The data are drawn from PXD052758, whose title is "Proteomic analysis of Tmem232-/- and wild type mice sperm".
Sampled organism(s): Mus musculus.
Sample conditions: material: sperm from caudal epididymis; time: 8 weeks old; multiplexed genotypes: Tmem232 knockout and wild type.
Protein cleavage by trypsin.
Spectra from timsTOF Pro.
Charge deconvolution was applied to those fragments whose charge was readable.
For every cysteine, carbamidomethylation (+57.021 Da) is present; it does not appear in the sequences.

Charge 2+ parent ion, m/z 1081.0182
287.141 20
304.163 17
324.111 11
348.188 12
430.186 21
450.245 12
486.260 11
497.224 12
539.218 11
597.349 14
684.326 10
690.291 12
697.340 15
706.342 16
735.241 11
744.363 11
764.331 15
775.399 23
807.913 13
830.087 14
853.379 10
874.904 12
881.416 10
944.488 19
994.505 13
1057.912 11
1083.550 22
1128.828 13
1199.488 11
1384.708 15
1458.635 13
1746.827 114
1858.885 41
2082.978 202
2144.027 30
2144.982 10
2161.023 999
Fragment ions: 775.399 = y6, 1746.827 = y15, 994.505 = y17(2+), 287.141 = b2, 853.379 = b7-NH3, 2161.023 = parent
Candidates, best first:
1) [Acetyl]-MLQPQETFSNPALRDEDK	60%
Neutral mass: 2160.022 Da